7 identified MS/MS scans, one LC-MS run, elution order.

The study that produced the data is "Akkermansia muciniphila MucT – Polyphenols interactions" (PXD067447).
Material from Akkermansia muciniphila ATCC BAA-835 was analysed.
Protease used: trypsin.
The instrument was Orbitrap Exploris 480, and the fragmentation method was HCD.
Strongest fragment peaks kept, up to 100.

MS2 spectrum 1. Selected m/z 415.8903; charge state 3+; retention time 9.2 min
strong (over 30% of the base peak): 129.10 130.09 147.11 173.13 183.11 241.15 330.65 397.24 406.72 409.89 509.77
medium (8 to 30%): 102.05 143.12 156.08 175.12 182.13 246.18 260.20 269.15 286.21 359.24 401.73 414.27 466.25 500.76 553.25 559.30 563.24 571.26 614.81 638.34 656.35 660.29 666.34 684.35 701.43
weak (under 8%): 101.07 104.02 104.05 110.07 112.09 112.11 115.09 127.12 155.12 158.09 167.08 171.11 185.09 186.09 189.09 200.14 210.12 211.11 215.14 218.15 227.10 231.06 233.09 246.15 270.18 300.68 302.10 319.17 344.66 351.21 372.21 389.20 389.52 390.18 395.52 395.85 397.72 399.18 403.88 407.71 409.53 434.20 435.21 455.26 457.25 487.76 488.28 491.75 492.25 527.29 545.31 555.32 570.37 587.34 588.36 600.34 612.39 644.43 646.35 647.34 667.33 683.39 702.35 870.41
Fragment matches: a1 101.07, imm(E) 102.05, imm(R-NH3) 112.09, y1-NH3 158.09, y1 175.12, a2 200.14, b2-H2O 210.12, b2-NH3 211.11, y2 246.15, y3 359.24, y7 2+ 401.73, precursor-H2O 3+ 409.89, b8-H2O 2+ 435.21, y8-H2O 2+ 457.25, y8 2+ 466.25, y4 488.28, b9-H2O 2+ 491.75, b9-NH3 2+ 492.25, b9 2+ 500.76, y9 2+ 509.77, y5-H2O 527.29, y5 545.31, y10 2+ 559.30, y6 646.35, b8-NH3 870.41
Best hit: QVSERTGELAR, probability 0.99
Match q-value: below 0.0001; Source protein: Redoxin domain protein (Amuc_0260, B2UMF4); Neutral mass: 1244.649 Da

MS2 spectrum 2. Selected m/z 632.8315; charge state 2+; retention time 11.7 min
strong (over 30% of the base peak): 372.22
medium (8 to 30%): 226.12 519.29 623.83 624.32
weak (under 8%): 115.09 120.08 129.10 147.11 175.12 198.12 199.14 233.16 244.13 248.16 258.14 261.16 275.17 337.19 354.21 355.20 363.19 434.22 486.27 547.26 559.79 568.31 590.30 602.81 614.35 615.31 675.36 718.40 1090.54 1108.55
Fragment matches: imm(F) 120.08, y1 175.12, b5 547.26, y11-NH3 2+ 559.79, y11 2+ 568.31, y6 590.30, precursor-H2O 2+ 623.83, precursor-NH3 2+ 624.32, b6 675.36, y7 718.40, b11 1090.54
Best hit: EGGFRKPGFGGR, probability 0.90
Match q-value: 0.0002; Source protein: Pseudouridine synthase (Amuc_0242, B2UMD6); Neutral mass: 1263.648 Da

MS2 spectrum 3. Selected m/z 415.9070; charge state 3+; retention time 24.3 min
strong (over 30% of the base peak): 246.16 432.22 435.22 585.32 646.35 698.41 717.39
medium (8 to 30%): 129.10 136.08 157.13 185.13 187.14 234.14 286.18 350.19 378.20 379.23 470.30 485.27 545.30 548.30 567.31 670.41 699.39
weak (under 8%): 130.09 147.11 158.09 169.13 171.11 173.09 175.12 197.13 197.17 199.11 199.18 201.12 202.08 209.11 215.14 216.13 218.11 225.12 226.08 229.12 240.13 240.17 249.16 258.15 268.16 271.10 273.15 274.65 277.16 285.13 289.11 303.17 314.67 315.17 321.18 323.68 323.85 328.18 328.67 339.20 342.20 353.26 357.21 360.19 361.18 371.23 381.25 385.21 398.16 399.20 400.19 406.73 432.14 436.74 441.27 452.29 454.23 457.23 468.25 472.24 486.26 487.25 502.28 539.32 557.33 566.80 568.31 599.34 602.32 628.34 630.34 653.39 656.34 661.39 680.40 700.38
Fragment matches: y1-H2O 129.10, y1-NH3 130.09, y1 147.11, internal-GGS 202.08, y5-H2O 2+ 209.11, y2-H2O 216.13, y5 2+ 218.11, y2 234.14, b2-H2O 240.13, b2 258.15, y6 2+ 274.65, internal-GGSS 289.11, y3-H2O 303.17, y3 321.18, internal-VLD 328.18, b3-H2O 339.20, internal-EVL 342.20, b3 357.21, y4-H2O 360.19, y4 378.20, y5 435.22, y9-NH3 2+ 436.74, internal-VLDL 441.27, b4-H2O 452.29, internal-EVLD 457.23, b4 470.30, y6 548.30, a5 557.33, b5-H2O 567.31, b5 585.32, y7 661.39, a6 670.41, b6-H2O 680.40, b6 698.41
Best hit: KEVLDLIGGSSK, probability 0.99
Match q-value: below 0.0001; Source protein: Translation initiation factor IF-2 (infB, B2UQQ3); Neutral mass: 1244.699 Da

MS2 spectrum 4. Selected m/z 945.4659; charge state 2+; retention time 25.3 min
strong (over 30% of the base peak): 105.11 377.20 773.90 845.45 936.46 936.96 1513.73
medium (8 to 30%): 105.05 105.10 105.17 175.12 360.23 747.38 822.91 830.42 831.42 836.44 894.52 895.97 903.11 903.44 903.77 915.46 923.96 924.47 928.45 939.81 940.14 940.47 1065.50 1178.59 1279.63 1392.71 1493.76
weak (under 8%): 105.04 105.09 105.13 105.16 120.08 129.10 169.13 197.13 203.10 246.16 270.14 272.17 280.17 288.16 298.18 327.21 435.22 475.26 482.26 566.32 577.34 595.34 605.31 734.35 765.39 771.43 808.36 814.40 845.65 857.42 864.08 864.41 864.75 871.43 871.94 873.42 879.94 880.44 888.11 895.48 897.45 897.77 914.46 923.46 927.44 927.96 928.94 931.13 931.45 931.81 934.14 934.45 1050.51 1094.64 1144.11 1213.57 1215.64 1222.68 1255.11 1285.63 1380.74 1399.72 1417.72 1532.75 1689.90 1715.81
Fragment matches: y1 175.12, y3 377.20, y9 2+ 566.32, y5 605.31, y6 734.35, y13-NH3 2+ 765.39, y13 2+ 773.90, y14-NH3 2+ 822.91, y14 2+ 831.42, y15-NH3 2+ 871.43, y7-NH3 873.42, y15 2+ 879.94, y15 2+ M+1 880.44, precursor-H2O 2+ 936.46, precursor-NH3 2+ 936.96, b11 1285.63, b13 1513.73, b15 1715.81
Best hit: MPDNATEKIRELDAMR, probability 0.99
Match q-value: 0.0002; Source protein: Catalase (Amuc_2070, B2UPA8); Neutral mass: 1888.917 Da

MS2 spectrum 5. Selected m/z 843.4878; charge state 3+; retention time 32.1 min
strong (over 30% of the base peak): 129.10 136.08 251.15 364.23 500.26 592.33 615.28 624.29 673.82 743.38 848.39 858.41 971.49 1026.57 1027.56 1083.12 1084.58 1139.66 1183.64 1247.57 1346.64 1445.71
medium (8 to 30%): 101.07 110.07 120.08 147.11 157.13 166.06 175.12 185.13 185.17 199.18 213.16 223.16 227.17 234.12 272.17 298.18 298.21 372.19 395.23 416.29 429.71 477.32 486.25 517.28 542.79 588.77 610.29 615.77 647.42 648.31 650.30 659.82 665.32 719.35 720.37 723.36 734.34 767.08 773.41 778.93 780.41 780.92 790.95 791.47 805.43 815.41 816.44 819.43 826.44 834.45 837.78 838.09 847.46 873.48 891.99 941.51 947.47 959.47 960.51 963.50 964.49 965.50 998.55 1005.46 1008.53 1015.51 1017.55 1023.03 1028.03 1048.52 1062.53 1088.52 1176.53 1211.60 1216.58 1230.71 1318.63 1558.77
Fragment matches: imm(H) 110.07, y1-H2O 129.10, y1 147.11, a2 223.16, b2 251.15, b3 364.23, y4 416.29, b4 477.32, b6 647.42, y15 2+ 790.95, y17 2+ 891.99, y18 2+ 941.51, y20-H2O 2+ 1017.55, y20 2+ 1026.57, y21 2+ 1083.12, y22 2+ 1139.66, y11 1230.71
Best hit: LHLLGLVSDGGVHSHINHLIGIVK, probability 0.90
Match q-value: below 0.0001; Source protein: 2,3-bisphosphoglycerate-independent phosphoglycerate mutase (gpmI, B2UMU5); Neutral mass: 2527.442 Da
Apparently also in the isolation window: DDGSVLRFDGNAVVIIDKDNNPR, 3+, precursor 843.76. Ions: y1 175.12, y2 272.17, y4 500.26, y5 615.28, y6 743.38, y7 858.41, y8 971.49, b9 1005.46, y9 1084.58, b11 1176.53, y10 1183.64, b12 1247.57, b13 1346.64, b14 1445.71

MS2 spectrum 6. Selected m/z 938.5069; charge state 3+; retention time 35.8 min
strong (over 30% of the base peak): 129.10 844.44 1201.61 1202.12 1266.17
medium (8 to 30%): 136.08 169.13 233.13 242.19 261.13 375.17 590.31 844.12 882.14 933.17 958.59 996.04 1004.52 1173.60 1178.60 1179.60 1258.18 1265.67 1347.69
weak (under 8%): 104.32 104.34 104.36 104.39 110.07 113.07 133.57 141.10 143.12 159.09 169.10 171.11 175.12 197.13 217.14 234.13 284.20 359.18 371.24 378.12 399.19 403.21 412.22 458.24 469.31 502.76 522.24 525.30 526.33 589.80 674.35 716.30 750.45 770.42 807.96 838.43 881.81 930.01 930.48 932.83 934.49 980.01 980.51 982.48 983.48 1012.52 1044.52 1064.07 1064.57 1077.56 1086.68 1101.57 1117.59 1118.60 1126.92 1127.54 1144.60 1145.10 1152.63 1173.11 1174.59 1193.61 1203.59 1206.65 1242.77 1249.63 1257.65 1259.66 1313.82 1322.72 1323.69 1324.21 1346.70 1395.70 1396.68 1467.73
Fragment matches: a2 143.12, b2 171.11, y1 175.12, b3 284.20, y3 403.21, b5 469.31, b6 526.33, precursor-NH3 3+ 932.83, precursor-NH3 3+ M+1 933.17, y17 2+ 980.01, y17 2+ M+1 980.51, y18 2+ 1044.52, y20 2+ 1144.60, y20 2+ M+1 1145.10, y21 2+ 1173.11, y22 2+ 1201.61, y23 2+ 1265.67
Best hit: GLIKGGSLENAVVIRGEELMSKEPMR, probability 0.90
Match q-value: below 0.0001; Source protein: Multifunctional fusion protein (lpxC, B2UNL5); Neutral mass: 2812.499 Da

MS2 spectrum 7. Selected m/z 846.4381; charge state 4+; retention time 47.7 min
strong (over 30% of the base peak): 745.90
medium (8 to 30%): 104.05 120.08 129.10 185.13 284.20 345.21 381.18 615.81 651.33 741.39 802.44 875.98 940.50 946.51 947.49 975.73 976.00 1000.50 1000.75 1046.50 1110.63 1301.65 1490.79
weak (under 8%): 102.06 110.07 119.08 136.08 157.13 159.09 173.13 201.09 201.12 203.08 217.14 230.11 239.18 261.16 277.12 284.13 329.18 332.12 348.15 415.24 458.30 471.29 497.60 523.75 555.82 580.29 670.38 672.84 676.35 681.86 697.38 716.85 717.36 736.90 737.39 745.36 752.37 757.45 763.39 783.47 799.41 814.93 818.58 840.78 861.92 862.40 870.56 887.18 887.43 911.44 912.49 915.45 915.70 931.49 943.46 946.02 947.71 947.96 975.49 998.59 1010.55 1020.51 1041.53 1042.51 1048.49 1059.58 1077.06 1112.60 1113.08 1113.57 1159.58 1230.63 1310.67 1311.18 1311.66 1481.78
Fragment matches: imm(E) 102.06, imm(M) 104.05, imm(F) 120.08, y1-H2O 129.10, a2 157.13, b2 185.13, internal-AE 201.09, internal-AM 203.08, y2 261.16, internal-EF 277.12, internal-PAD 284.13, b3 284.20, internal-AEF 348.15, internal-PPAD 381.18, b4 415.24, y4 471.29, y13 3+ 497.60, y9 2+ 555.82, b7 676.35, y12 2+ 697.38, y13-H2O 2+ 736.90, y13-NH3 2+ 737.39, b8-H2O 745.36, y13 2+ 745.90, y14 2+ 802.44, y15 2+ 875.98, y16 2+ 940.50, y18 2+ 1041.53, b11 1046.50, y19 2+ 1077.06, y9 1110.63, b12 1159.58, b13 1230.63, b14 1301.65, y24 2+ 1310.67, y24 2+ M+1 1311.18, y13 1490.79
Best hit: LAVMGGFSPADLAAMAEFIPPADPKREEPINK, probability 0.99
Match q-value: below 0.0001; Source protein: Uncharacterized protein (Amuc_0464, B2UNJ0); Neutral mass: 3381.723 Da